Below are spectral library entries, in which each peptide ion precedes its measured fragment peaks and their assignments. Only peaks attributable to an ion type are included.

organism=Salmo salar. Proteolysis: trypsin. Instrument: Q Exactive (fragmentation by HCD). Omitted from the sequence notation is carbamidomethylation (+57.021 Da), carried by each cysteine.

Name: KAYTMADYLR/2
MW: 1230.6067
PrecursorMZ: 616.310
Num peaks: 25
86.097 62 immonium L/I
88.040 12 immonium D
101.108 29 a1
104.053 8 immonium M
112.087 6 immonium R-NH3
136.076 100 immonium Y
175.119 59 y1
182.128 8 b2-H2O
183.112 26 b2-NH3
187.072 6 int(AD)
200.139 7 b2
207.112 42 int(AY-CO)
235.108 13 int(AY)
265.118 11 int(YT)
288.204 7 y2
318.143 7 int(AYT-H2O)
336.155 7 int(AYT)
345.194 8 b3-H2O
451.263 48 y3
566.292 10 y4
637.332 31 y5
768.361 30 y6
869.413 62 y7
1032.482 66 y8
1103.515 51 y9
Confidence: 99%

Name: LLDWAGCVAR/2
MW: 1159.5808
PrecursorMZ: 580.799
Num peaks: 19
86.098 100 immonium L/I
112.088 2 immonium R-NH3
143.118 1 int(VA-CO)
159.092 14 immonium W
171.113 4 int(VA)
175.119 10 y1
199.180 37 a2
218.059 1 int(GC)
227.176 11 b2
274.119 8 int(DW-CO)
289.096 2 int(AGC)
302.114 6 int(DW)
324.194 1 b3-H2O
342.202 8 b3
373.150 2 int(DWA)
562.276 18 y5
633.314 20 y6
819.393 18 y7
934.422 24 y8
Confidence: 99%

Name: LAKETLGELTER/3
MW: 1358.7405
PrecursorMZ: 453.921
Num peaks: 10
102.056 57 immonium E
112.088 12 immonium R-NH3
157.134 16 a2
158.092 11 y1-NH3
175.119 100 y1
304.163 15 y2
405.210 99 y3
518.294 75 y4
543.317 14 b5
704.355 47 y6
Confidence: 99%

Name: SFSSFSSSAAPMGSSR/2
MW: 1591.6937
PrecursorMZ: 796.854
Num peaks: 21
120.081 43 immonium F
157.061 3 int(SS-H2O)
175.072 5 int(SS)
175.119 8 y1
207.113 75 a2
217.098 5 b2-H2O
235.107 55 b2
286.120 6 int(PMG)
304.129 30 b3-H2O
322.141 6 b3
391.159 18 b4-H2O
617.271 20 y6-NH3
634.298 100 y6
705.332 50 y7
776.375 34 y8
863.412 39 y9
950.435 52 y10
1019.466 10 y11-H2O
1037.468 96 y11
1184.536 23 y12
1358.599 10 y14
Confidence: 99%